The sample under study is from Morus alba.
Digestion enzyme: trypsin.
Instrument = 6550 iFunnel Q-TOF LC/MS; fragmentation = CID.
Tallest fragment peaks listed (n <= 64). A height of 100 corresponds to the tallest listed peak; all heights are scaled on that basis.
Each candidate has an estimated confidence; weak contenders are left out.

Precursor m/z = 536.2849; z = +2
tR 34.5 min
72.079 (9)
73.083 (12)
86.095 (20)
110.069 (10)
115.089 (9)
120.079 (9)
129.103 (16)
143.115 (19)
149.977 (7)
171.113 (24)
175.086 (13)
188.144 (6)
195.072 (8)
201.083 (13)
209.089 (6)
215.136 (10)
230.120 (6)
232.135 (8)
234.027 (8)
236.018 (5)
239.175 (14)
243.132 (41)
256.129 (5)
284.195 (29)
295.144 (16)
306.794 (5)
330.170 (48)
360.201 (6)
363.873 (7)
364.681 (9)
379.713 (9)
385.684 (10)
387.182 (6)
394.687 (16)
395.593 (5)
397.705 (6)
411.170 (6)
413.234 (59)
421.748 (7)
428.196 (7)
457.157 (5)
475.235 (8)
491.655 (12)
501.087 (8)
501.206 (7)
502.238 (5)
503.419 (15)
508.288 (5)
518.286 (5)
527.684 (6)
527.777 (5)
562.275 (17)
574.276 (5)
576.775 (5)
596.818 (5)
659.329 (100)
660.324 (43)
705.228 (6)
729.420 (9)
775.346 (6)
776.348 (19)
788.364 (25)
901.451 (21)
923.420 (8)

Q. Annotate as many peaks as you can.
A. 72.079 [imm. V], 86.095 [imm. L/I], 143.115 [a(2)], 171.113 [b(2)], 243.132 [int LE], 284.195 [b(3)], 330.170 [y(6)(2+)], 360.201 [y(3)], 385.684 [y(7)-H2O(2+)], 394.687 [y(7)(2+)], 413.234 [b(4)], 428.196 [int PAMQ], 527.777 [precursor-NH3(2+)], 562.275 [y(5)], 659.329 [y(6)], 788.364 [y(7)], 901.451 [y(8)]

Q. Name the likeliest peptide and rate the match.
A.
1. AVLEPAMQGR, 99%